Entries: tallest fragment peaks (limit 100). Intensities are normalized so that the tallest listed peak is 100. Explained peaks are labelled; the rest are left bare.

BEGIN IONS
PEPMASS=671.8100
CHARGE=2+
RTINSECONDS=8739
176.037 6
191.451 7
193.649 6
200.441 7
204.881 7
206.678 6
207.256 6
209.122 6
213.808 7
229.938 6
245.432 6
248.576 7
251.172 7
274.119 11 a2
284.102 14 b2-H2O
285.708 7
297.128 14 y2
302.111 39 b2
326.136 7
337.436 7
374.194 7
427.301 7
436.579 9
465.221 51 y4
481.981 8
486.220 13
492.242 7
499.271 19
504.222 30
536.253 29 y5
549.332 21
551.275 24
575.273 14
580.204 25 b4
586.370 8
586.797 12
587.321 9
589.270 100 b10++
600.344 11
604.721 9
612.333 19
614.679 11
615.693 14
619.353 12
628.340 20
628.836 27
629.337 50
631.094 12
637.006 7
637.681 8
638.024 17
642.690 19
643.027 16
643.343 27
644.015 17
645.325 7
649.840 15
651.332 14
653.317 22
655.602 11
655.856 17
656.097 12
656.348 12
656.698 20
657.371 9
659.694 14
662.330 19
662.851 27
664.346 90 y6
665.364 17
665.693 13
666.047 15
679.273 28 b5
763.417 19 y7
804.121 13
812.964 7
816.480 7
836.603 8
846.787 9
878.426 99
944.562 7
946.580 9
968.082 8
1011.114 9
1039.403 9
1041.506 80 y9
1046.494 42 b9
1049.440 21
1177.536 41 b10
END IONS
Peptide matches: {"DWYDVKAPAMF": "high"}
Modifications: none; Elemental formula: C64H87N13O17S; Calculated monoisotopic mass: 1341.6064 Da; Share of listed intensity explained: 36%; Bonds covered: 7 of 10; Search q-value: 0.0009; Protein: Small ribosomal subunit protein eS1 (RPS3A, P61247); Protein positions: 29-39; Order not shown by the fragments: D1-W2, Y3-D4, P8-A9

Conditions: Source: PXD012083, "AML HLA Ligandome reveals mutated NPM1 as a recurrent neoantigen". Sample origin: Homo sapiens. The study profiles HLA class I and class II (HLA-DR) ligandomes of primary acute myeloid leukemia tumor samples and two AML cell lines to look for endogenous neoantigens from recurrent shared mutations such as NPM1. Thirteen patient PBMC samples were each measured three times with complementary acquisition methods on an Orbitrap Elite, and the cell lines were measured on a Fusion Lumos. Conditions of this sample: material: peripheral blood mononuclear cells; clinical group: acute myeloid leukemia; extract: HLA-bound peptides (immunoprecipitation). Was there a digestion step? No, the peptides were measured without protease treatment. Frag. method: CID.